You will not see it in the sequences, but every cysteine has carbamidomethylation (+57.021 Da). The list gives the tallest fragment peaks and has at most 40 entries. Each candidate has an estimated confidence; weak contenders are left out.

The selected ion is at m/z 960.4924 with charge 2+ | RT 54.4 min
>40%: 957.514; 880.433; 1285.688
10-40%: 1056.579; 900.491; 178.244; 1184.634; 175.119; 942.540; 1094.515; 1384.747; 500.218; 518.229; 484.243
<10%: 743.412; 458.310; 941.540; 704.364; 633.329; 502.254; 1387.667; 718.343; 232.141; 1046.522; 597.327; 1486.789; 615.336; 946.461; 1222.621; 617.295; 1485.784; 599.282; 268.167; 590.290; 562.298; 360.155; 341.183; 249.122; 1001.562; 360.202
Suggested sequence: EFTGTVTQVGPVAATTGQR
Assignment confidence: 99%
Elemental formula: C82H134N24O29
Calculated monoisotopic mass: 1918.9749 Da
Mass error: -2.4 ppm
Backbone bonds with an ion: 12 of 18
Observed mass: 1918.970 Da
Residues the ladder does not order: E1-G4, P11-V12, G17-Q18
Explained peaks:
mz,ion
175.12,y1
360.20,y3
562.30,y5
633.33,y6
704.36,y7
900.49,y9
957.51,y10
1056.58,y11
1184.63,y12
1285.69,y13
1384.75,y14
1485.78,y15
743.41,y15²⁺
360.16,b3-H2O
518.23,b5-H2O
617.30,b6-H2O
718.34,b7-H2O
946.46,b9-NH3
249.12,a2
268.17,internal-PVA
1486.79,y15 13C

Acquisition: Sample organism: Moorella thermoacetica ATCC 39073. Recorded for this sample: strain: ATCC 39073. Proteolytic enzyme: trypsin. Data were collected with HCD fragmentation on Orbitrap Fusion Lumos.